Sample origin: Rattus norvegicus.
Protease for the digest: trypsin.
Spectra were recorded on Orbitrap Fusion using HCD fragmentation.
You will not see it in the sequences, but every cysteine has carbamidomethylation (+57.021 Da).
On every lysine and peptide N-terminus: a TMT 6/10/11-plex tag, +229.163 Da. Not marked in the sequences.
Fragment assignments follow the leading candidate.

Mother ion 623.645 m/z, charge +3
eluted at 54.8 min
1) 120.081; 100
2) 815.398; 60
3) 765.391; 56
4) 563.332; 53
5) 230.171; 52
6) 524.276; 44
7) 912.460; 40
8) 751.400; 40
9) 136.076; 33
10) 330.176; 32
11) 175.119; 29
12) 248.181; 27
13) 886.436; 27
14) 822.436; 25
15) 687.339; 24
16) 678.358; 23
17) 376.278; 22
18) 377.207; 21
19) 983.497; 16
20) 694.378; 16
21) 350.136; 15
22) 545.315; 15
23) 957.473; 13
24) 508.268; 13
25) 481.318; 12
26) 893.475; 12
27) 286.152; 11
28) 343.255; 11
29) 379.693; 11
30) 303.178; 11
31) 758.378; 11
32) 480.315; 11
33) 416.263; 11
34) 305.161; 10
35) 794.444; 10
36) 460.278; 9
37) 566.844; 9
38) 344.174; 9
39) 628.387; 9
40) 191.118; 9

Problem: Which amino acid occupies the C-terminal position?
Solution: The residue is arginine (R).

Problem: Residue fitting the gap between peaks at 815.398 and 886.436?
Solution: Gap of 71.038 observed, consistent with residue mass 71.037 for alanine (A).

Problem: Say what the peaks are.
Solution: 175.119 [y(1)], 303.178 [y(2)], 416.263 [y(3)], 563.332 [y(4)], 678.358 [y(5)], 765.391 [y(6)], 912.460 [y(7)], 983.497 [y(8)], 377.207 [b(1)], 524.276 [b(2)], 687.339 [b(3)], 758.378 [b(4)], 815.398 [b(5)], 886.436 [b(6)], 957.473 [b(7)], 286.152 [y(2)-NH3], 460.278 [b(2)-CH4SO], 694.378 [b(4)-CH4SO], 751.400 [b(5)-CH4SO], 822.436 [b(6)-CH4SO], 893.475 [b(7)-CH4SO], 350.136 [FSD internal], 120.081 [immonium F], 136.076 [immonium Y], 230.171 [tag ion]

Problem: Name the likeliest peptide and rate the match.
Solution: M(ox)FYAGAAFSDFLQR
P(correct): 99%

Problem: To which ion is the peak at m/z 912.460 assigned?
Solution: Peak at m/z 912.460, assigned y(7): the last 7 residues (FSDFLQR), charge 1+.

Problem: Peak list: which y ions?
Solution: y1, y2, y3, y4, y5, y6, y7 and y8.

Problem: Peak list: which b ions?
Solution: b1, b2, b3, b4, b5, b6 and b7.